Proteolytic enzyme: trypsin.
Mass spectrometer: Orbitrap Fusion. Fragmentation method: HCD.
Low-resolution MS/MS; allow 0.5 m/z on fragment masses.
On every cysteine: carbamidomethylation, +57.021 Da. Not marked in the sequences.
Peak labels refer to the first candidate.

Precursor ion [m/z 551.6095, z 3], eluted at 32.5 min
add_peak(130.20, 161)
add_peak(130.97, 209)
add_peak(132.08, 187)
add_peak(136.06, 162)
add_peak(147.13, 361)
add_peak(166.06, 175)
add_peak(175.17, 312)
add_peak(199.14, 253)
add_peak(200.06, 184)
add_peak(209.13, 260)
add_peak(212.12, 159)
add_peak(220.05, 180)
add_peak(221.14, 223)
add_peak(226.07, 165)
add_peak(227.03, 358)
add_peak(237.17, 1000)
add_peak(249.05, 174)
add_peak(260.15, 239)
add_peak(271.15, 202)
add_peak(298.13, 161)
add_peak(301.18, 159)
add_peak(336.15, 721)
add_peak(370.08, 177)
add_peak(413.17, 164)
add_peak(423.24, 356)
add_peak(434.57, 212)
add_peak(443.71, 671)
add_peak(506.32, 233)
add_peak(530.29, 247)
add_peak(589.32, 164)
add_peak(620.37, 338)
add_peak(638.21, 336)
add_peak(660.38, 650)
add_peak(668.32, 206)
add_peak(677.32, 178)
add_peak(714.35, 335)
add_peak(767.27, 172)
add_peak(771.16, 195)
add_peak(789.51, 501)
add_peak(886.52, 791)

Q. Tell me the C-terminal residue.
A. The residue is lysine (K).

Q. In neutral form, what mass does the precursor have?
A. It is 1651.807 Da, since (m/z − 1.00728) × 3 gives that value.

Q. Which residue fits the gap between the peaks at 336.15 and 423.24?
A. Taking the difference yields 87.09, in agreement with serine (S), residue mass 87.03.

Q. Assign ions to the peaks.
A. 147.13 -> y1, 209.13 -> a2, 212.12 -> b4++, 237.17 -> b2, 260.15 -> y2, 336.15 -> b3, 423.24 -> b4, 443.71 -> y8++, 506.32 -> b5-H2O, 589.32 -> y5, 620.37 -> b6-H2O, 660.38 -> y6, 767.27 -> b7, 789.51 -> y7, 886.52 -> y8

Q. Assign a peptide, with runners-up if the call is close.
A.
1. VHVSTNEPEANNTIK (99%)

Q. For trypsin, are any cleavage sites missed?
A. Missed cleavages: none.